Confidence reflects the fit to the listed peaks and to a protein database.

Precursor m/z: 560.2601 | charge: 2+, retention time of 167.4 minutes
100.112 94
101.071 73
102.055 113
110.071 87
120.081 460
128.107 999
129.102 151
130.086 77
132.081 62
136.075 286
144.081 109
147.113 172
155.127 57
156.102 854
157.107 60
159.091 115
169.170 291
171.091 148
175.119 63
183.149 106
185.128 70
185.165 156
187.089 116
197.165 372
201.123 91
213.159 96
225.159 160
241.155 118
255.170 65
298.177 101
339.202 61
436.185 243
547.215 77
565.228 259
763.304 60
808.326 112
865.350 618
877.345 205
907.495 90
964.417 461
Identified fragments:
| m/z | ion |
|---|---|
| 147.113 | y1 +K |
| 436.185 | y3 +C[Carbamidomethyl]E |
| 565.228 | y4 +E |
| 808.326 | y6 +GW |
| 865.350 | y7 +G |
| 964.417 | y8 +V |
| 156.102 | b1 +[Acetyl]-I |
| 255.170 | b2 +V |
| 129.102 | y1-H2O |
| 130.086 | y1-NH3 |
| 547.215 | y4-H2O |
| 128.107 | a1 |
| 102.055 | E immonium |
| 159.091 | W immonium |
| 157.107 | b1 M+1 |
Top candidate: [Acetyl]-IVGGWEC[Carbamidomethyl]EK (very strong)
Modified residues: acetylation on the N-terminus and carbamidomethylation on C7
Chemical formula: C49H74N12O16S
Calculated mass: 1118.5066 Da
Share of listed intensity explained: 55%
Cleavages seen: 6 of 8
Measured neutral mass: 1118.506 Da

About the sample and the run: Sample from Homo sapiens. Sample conditions: material: prostate tissue (FFPE radical prostatectomy); extract: whole cell protein extract, SAX fractionated; method: Super-SILAC spike-in reference, Q Exactive. Enzymatic digestion was performed using trypsin. Fragmentation used: HCD.